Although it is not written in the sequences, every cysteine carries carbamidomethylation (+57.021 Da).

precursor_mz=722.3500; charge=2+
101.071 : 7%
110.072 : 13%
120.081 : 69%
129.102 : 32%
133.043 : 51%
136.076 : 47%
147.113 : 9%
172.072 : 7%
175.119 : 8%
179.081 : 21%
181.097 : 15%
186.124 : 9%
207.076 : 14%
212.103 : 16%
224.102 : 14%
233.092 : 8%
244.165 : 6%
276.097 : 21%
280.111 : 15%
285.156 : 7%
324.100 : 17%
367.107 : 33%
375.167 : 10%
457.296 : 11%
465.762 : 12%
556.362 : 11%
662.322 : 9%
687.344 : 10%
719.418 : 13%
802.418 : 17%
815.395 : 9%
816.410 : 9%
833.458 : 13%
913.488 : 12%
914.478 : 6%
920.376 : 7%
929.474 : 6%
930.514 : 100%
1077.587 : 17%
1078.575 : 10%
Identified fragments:
ion	m/z
y_1 +K	147.11
y_2 +P	244.17
y_4 +GR	457.30
y_5 +V	556.36
y_6 +Y	719.42
y_7 +N	833.46
y_8 +P	930.51
y_8 2+	465.76
y_9 +F	1077.59
b_1 +(+43.01)-Y	207.08
b_2 +C	367.11
y_1-H2O	129.10
y_8-NH3	913.49
a_1	179.08
internal PN	212.10
internal PNY	375.17
immonium F	120.08
immonium C(cam)	133.04
immonium Y	136.08
Match: (+43.01)-YCFPNYVGRPK
ID confidence: fairly high
Alternative assignments: none found
Elemental formula: C66H94N18O17S
Theoretical neutral mass: 1442.6765 Da
Mass error: +6.2 ppm
Bond coverage: 9 of 10
Observed mass: 1442.685 Da

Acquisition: The sample was obtained from Homo sapiens. The sample: material: lung tissue; clinical group: lung squamous cell carcinoma tumor; method: label-free LC-MS/MS, Q Exactive, basic reversed-phase fractionation; fraction: bRPLC fraction 12. The peptides come from proteins digested with trypsin. The technique used to fragment the peptides was HCD.